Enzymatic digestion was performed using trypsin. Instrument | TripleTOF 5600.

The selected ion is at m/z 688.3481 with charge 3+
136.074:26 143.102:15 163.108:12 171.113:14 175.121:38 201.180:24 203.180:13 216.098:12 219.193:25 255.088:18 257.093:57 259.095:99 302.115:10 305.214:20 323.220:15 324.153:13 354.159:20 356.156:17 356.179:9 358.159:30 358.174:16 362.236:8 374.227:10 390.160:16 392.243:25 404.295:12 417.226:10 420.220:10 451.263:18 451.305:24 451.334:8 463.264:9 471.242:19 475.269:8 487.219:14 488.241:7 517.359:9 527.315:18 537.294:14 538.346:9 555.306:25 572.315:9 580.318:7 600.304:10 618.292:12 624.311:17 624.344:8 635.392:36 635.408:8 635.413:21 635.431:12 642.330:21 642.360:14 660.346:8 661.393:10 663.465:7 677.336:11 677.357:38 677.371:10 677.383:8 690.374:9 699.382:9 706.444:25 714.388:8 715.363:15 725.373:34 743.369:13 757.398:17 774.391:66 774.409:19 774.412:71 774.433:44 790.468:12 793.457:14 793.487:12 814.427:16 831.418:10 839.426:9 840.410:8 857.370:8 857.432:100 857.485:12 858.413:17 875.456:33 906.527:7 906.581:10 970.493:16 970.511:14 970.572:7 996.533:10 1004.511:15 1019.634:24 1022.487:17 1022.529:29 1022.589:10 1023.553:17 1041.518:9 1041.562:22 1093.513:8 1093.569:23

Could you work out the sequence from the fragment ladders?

The precursor's neutral mass is 2062.022 Da, given m/z 688.3481 and charge 3+.

Beginning at water plus a proton (19.018), read the y ions from the C-terminus:
y1 175.121: +156.103 = R
y3 451.263: +276.142 = a gap that fits L/I + Y (order open)
y4 580.318: +129.055 = E
y5 677.357: +97.039 = P
y6 774.412: +97.055 = P
y7 875.456: +101.044 = T
y8 1022.529: +147.073 = F
y9 1093.569: +71.040 = A
Delta mass, final y ion to intact peptide (MH+): 969.46 = unidentified residues

b series, reading in from the N-terminus, initial value a proton (1.007):
b1 392.243: +391.236 = S with the terminal +304.21
b2 555.306: +163.063 = Y
b3 642.330: +87.024 = S
b5 857.432: +215.102 = a gap that fits N + T, or Q + S (order open)
b6 970.511: +113.079 = L/I
b7 1041.562: +71.051 = A

These steps get as far as (+304.21)-SYS[gap 215.102]LAFTPPE[gap 276.142]R, leaving the gaps open. L = Leu or Ile.

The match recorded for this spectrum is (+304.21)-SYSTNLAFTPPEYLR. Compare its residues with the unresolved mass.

Gap 215.102 -> TN (215.091)
Gap 276.142 -> YL (276.147)
The peptide's calculated mass is 2062.068 Da.

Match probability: 0.99
Interpreted peaks: 175.12 [y1+] | 451.26 [y3+] | 580.32 [y4+] | 677.36 [y5+] | 774.41 [y6+] | 875.46 [y7+] | 1022.53 [y8+] | 1093.57 [y9+] | 392.24 [b1+] | 555.31 [b2+] | 642.33 [b3+] | 857.43 [b5+] | 970.51 [b6+] | 1041.56 [b7+] | 660.35 [y5-NH3+] | 757.40 [y6-NH3+] | 1004.51 [y8-H2O+] | 537.29 [b2-H2O+] | 725.37 [b4-H2O+] | 839.43 [b5-H2O+] | 840.41 [b5-NH3+] | 1023.55 [b7-H2O+] | 527.32 [a2+] | 324.15 [internal PPE] | 487.22 [internal PPEY] | 600.30 [internal PPEYL] | 136.07 [imm(Y)] | 305.21 [intact tag]